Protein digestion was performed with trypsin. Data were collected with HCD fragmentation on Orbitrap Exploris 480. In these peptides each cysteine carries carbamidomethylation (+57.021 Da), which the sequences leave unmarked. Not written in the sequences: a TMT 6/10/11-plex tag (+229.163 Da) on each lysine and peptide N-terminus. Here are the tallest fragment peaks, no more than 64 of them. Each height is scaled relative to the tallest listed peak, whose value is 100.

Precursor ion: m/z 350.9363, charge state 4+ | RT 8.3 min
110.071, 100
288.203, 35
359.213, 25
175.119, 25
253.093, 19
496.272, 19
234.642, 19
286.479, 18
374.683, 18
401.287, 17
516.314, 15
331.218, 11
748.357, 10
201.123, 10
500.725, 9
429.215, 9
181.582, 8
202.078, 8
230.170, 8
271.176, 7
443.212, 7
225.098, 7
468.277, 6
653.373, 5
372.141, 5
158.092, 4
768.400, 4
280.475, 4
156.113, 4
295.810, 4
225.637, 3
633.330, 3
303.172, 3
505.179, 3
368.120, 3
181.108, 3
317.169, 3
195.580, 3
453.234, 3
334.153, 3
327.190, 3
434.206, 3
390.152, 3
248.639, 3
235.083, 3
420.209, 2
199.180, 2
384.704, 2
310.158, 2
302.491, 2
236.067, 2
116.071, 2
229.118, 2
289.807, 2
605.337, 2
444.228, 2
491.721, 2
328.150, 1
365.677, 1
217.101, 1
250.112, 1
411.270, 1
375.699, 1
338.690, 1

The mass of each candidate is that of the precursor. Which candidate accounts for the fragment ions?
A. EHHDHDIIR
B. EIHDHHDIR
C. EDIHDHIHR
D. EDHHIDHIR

(A)

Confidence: 99%
Labelled peaks: 110.07: imm. H, 158.09: y1-17, 175.12: y1, 201.12: internal-DI-28, 225.10: internal-HD-28, 229.12: internal-DI, 230.17: cleaved tag, 248.64: b2^2, 253.09: internal-HD, 271.18: y2-17, 288.20: y2, 295.81: b5^3, 302.49: y7^3, 317.17: b3^2, 327.19: y5^2, 331.22: a1, 334.15: b6^3, 359.21: b1, 365.68: b4-18^2, 368.12: internal-DHD, 374.68: b4^2, 375.70: y6-18^2, 384.70: y6^2, 390.15: internal-HHD, 401.29: y3, 434.21: b5-18^2, 443.21: b5^2, 444.23: y7-18^2, 453.23: y7^2, 468.28: a2, 491.72: b6-18^2, 496.27: b2, 500.73: b6^2, 505.18: internal-HDHD, 516.31: y4, 605.34: a3, 633.33: b3, 653.37: y5, 748.36: b4, 768.40: y6